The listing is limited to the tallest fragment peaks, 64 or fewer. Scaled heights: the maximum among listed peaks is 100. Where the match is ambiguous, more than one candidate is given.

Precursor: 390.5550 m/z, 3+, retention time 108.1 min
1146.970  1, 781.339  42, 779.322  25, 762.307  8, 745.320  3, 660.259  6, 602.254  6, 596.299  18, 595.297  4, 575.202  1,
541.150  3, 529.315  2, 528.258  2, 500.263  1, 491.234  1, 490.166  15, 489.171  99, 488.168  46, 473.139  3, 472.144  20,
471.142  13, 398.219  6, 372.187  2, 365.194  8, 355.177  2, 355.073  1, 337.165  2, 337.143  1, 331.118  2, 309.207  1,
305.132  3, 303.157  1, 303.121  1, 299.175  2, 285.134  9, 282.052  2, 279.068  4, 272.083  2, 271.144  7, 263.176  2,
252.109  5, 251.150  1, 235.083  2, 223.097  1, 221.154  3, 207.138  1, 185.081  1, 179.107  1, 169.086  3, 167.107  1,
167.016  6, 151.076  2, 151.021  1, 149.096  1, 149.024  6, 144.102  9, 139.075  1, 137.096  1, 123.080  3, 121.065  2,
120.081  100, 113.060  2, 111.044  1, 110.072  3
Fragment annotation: 529.315 is y4, 252.109 is b2 +NH, 365.194 is b3 +L, 528.258 is b4 +Y, 235.083 is b2-17, 500.263 is a4, 398.219 is internal LFH, 110.072 is imm H, 120.081 is imm F
Assignment: NHLYLFHLI, leaning
Neutral mass: 1168.643 Da

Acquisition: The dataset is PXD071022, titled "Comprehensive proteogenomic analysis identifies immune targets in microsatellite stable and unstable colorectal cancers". This sample is of Homo sapiens origin. Conditions of this sample: material: primary tumor tissue (colon); clinical group: colorectal adenocarcinoma; extract: HLA class I peptides (W6/32 immunoprecipitation). No protease step here; the peptides were measured undigested. Run on Orbitrap Ascend.